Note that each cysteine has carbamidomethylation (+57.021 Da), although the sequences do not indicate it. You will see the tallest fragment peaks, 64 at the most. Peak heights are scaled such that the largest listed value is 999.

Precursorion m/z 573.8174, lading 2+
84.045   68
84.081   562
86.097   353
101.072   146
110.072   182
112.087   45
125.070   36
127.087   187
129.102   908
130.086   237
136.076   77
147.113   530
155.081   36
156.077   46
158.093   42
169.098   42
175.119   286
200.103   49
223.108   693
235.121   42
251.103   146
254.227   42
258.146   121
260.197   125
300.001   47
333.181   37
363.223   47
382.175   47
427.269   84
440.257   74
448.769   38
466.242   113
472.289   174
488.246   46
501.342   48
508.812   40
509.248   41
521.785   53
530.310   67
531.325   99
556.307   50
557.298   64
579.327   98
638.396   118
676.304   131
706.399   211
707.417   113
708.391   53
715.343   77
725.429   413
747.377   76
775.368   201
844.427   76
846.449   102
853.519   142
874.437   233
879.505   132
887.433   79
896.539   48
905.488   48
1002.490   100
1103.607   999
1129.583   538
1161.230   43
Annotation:
y1 147.113
y2 260.197
y4 501.342
y5 638.396
y6 725.429
y6++ 363.223
y7 896.539
y7++ 448.769
y8++ 530.310
b2 251.103
b7 887.433
y1-H2O 129.102
y1-NH3 130.086
y6-H2O 707.417
y6-NH3 708.391
y7-NH3 879.505
y7-NH3++ 440.257
y8-NH3++ 521.785
a2 223.108
int. SHQL 466.242
immonium Q-NH3 84.045
immonium K-NH3 84.081
immonium L/I 86.097
immonium Q 101.072
immonium H 110.072
immonium Y 136.076
Matches:
1. SYK[Carbamyl]SHQLIK (confidence 0.90)
Formula: C51H83N15O15; Theoretical neutral mass: 1145.6193 Da; Precursor error: +0.8 ppm; Explained intensity: 53%; Bond coverage: 7 of 8; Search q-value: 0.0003; From protein: Glutamine synthetase (glnA, Q9HU65); Residues: 2-10; Measured neutral mass: 1145.620 Da

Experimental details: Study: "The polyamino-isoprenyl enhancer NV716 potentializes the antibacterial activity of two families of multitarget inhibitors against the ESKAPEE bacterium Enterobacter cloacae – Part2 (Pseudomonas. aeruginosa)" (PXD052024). Organism of origin: Pseudomonas aeruginosa BWHPSA046. Experimental condition: strain: PAO1; material: total cell lysate; extract: streptavidin enrichment of desthiobiotin-clicked proteins. Peptides were generated by digestion with trypsin. Spectra from Q Exactive Plus. Fragments with a clear isotope pattern were recalculated as singly charged ions.